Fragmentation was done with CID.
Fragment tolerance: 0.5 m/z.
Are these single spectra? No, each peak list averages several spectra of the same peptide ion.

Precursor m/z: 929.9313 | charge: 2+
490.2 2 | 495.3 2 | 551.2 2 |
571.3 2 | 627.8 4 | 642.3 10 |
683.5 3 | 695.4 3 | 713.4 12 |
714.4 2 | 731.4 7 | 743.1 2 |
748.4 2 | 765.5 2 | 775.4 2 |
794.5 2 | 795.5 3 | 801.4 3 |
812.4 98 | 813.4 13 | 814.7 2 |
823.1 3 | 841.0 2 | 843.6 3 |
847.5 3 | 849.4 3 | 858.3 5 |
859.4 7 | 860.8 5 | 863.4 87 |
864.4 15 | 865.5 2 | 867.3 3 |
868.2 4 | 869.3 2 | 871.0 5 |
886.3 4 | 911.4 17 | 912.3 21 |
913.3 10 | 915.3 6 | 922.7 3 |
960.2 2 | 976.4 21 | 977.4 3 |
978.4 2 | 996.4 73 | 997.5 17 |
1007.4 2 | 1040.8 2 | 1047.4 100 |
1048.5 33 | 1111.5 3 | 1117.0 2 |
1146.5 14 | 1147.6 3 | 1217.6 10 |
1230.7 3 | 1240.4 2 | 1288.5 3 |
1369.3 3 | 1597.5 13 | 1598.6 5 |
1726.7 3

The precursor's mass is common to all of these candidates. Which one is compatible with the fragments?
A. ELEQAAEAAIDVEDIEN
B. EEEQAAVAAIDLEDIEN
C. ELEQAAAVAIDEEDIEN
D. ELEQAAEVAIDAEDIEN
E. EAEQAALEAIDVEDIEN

C
b and y ions matched to peaks: 10 for A, 7 for B, 18 for C, 9 for D and 8 for E.

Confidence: 99%
Ion assignments: 490.2 y4 | 748.4 y6 | 863.4 y7 | 976.4 y8 | 1047.4 y9 | 1146.5 y10 | 1217.6 y11 | 1288.5 y12 | 571.3 b5 | 642.3 b6 | 713.4 b7 | 812.4 b8 | 996.4 b10 | 1111.5 b11 | 1726.7 b16 | 695.4 b7-H2O | 714.4 b7 isotope | 813.4 b8 isotope | 864.4 y7 isotope | 977.4 y8 isotope | 997.5 b10 isotope | 1048.5 y9 isotope | 1147.6 y10 isotope